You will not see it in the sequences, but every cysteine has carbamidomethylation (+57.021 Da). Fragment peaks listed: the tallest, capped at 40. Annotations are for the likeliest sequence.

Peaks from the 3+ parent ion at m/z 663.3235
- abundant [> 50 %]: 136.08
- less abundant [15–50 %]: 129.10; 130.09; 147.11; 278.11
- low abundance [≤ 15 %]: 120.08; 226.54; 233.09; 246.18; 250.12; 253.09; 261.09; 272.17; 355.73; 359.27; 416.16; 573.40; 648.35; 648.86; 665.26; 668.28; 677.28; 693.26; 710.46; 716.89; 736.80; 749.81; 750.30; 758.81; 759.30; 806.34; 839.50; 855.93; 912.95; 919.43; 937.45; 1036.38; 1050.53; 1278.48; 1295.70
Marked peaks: 129.10 (y1-H2O) | 130.09 (y1-NH3) | 136.08 (imm Y) | 147.11 (y1) | 246.18 (y2) | 250.12 (a2) | 253.09 (internal-DH) | 261.09 (b2-NH3) | 278.11 (b2) | 355.73 (y6++) | 359.27 (y3) | 416.16 (internal-YDH) | 573.40 (y5) | 693.26 (b5) | 710.46 (y6) | 716.89 (y12++) | 749.81 (b12-H2O++) | 750.30 (b12-NH3++) | 758.81 (b12++) | 839.50 (y7) | 855.93 (y14++) | 912.95 (y15++) | 1036.38 (b8) | 1295.70 (y11)
Candidates, best first:
* YNYDHPDMIEHTLIVK (confidence 0.99)
Calculated mass: 1986.9509 Da; Precursor mass error: -1.1 ppm; Share of listed intensity explained: 78%; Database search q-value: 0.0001; From protein: Uridine kinase (Ferpe_0500, H9UAU5); Protein's organism: Fervidobacterium pennivorans; Observed mass: 1986.949 Da; Order not fixed by the main ion series: Y3-D4, P6-M8

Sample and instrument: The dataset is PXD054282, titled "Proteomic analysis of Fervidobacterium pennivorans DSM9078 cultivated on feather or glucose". Species sampled: Fervidobacterium pennivorans DSM 9078. The sample: strain: DSM 9078; genome: CP003260. Proteins were digested with trypsin. Analysis was carried out on Orbitrap Exploris 480.